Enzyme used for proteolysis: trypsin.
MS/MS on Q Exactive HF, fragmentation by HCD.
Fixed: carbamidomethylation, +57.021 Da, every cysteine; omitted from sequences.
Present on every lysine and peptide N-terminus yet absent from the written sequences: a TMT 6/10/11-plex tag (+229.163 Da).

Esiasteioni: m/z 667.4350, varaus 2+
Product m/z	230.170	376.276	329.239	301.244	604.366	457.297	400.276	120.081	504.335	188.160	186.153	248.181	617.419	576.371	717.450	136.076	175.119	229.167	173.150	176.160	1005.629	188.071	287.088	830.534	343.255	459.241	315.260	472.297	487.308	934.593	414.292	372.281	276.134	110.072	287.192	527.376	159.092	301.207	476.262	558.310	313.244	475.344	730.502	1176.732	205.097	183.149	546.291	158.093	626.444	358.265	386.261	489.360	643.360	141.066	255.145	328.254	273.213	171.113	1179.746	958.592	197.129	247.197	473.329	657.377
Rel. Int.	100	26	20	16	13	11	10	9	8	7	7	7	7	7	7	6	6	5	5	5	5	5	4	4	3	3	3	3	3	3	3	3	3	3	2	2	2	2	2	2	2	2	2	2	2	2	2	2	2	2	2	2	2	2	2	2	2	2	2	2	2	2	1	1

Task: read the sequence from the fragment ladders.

Given a precursor m/z of 667.4350 and a charge of 2+, the neutral mass equals 1332.855 Da.

Beginning at water plus a proton (19.018), read the y ions from the C-terminus:
y1 376.276: +357.258 = K(+229.16)
y2 504.335: +128.059 = Q
y3 617.419: +113.084 = L/I
y4 730.502: +113.083 = L/I
y6 934.593: +204.091 = maybe F + G; order not shown
y7 1005.629: +71.036 = A
Spacing between the final y ion and MH+: 328.23 = V with the terminal +229.16

b ladder, starting at 1.007 for a proton, read from the N-terminus:
b1 329.239: +328.232 = V with the terminal +229.16
b2 400.276: +71.037 = A
b3 457.297: +57.021 = G
b4 604.366: +147.069 = F
b5 717.450: +113.084 = L/I
b6 830.534: +113.084 = L/I
b7 958.592: +128.058 = Q
End of the b ladder to MH+ - H2O: 357.26 = K(+229.16)

Sequence matched: VAGFLLQK (theoretical mass 1332.854 Da). Note that the steps do not separate L from I.

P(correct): 0.99
Peak identities: 120.081 -> imm(F) | 230.170 -> intact tag | 276.134 -> int AGF | 301.244 -> a1 | 329.239 -> b1 | 358.265 -> y1-18 | 372.281 -> a2 | 376.276 -> y1 | 400.276 -> b2 | 457.297 -> b3 | 487.308 -> y2-17 | 504.335 -> y2 | 576.371 -> a4 | 604.366 -> b4 | 617.419 -> y3 | 717.450 -> b5 | 730.502 -> y4 | 830.534 -> b6 | 934.593 -> y6 | 958.592 -> b7 | 1005.629 -> y7